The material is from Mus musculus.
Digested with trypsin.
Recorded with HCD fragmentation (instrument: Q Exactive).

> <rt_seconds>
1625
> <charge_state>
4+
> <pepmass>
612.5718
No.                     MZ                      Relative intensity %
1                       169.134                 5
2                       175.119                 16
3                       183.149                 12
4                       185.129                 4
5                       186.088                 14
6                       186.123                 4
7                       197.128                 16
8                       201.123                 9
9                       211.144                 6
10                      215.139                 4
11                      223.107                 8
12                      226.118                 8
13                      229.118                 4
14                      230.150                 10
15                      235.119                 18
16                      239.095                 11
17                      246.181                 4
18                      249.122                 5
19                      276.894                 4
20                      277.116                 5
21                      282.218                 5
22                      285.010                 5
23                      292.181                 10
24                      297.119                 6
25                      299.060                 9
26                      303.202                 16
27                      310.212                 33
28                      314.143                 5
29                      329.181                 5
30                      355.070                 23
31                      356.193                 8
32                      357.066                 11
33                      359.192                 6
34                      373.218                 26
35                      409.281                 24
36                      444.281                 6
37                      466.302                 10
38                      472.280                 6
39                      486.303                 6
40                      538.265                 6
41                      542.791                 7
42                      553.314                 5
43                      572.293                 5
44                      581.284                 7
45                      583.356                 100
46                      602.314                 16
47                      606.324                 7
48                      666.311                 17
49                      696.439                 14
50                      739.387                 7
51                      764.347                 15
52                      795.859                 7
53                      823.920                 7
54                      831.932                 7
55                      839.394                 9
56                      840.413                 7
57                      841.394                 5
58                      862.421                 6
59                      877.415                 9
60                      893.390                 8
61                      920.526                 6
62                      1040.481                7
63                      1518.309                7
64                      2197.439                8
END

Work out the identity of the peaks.
- 175.12: y1 +R
- 373.22: y3 +PT
- 486.30: y4 +L
- 583.36: y5 +P
- 292.18: y5++
- 696.44: y6 +I
- 920.53: y8 +SH
- 739.39: y13++
- 831.93: y15++ +GQ
- 230.15: b2 +TK
- 359.19: b3 +E
- 472.28: b4 +I
- 329.18: b6++ +GQ
- 356.19: y3-NH3
- 444.28: a4
- 314.14: int(GQQ)

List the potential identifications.
1. TKEIGQQGQENADKSHIPLPTR, probability 99%

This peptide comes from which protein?
Sickle tail protein (Skt, A2AQ25), residues 1308 to 1329; number of other genes with the same peptide: 1.

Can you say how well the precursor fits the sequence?
The computed m/z is 612.5714; the error is therefore +0.7 ppm.

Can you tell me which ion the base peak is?
The ion y5 accounts for m/z 583.356: the last 5 residues (PLPTR), charge 1+.